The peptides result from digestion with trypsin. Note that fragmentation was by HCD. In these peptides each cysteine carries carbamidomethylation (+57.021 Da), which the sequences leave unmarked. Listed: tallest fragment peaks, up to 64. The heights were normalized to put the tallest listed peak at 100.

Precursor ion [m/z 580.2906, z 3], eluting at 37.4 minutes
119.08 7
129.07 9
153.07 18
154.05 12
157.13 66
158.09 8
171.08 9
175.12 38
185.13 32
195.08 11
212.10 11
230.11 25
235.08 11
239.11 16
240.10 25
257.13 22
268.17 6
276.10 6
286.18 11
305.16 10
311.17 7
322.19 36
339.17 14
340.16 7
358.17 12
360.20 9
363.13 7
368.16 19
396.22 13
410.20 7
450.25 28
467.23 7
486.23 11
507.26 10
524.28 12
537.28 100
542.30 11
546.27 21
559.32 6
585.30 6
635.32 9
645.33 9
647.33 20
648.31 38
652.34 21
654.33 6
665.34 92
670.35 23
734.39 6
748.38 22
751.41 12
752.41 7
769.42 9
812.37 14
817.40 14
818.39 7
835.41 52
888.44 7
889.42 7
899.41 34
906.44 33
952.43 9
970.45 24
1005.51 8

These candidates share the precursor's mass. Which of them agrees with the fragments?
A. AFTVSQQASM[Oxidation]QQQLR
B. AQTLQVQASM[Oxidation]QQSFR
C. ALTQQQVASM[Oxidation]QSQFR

The answer is C.

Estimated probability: 99%
Fragment ions: 175.12 [y1 +R], 322.19 [y2 +F], 450.25 [y3 +Q], 537.28 [y4 +S], 665.34 [y5 +Q], 812.37 [y6 +M[Oxidation]], 899.41 [y7 +S], 970.45 [y8 +A], 185.13 [b2 +AL], 286.18 [b3 +T], 542.30 [b5 +QQ], 670.35 [b6 +Q], 769.42 [b7 +V], 158.09 [y1-NH3], 305.16 [y2-NH3], 647.33 [y5-H2O], 648.31 [y5-NH3], 748.38 [y6-CH4SO], 835.41 [y7-CH4SO], 906.44 [y8-CH4SO], 952.43 [y8-H2O], 1005.51 [y9-CH4SO], 268.17 [b3-H2O], 396.22 [b4-H2O], 524.28 [b5-H2O], 652.34 [b6-H2O], 751.41 [b7-H2O], 157.13 [a2], 212.10 [int(TQ-H2O)], 230.11 [int(TQ)], 235.08 [int(SM[Oxidation])], 257.13 [int(QQ)], 276.10 [int(M[Oxidation]Q)], 340.16 [int(TQQ-H2O)], 358.17 [int(TQQ)], 363.13 [int(SM[Oxidation]Q)], 486.23 [int(TQQQ)]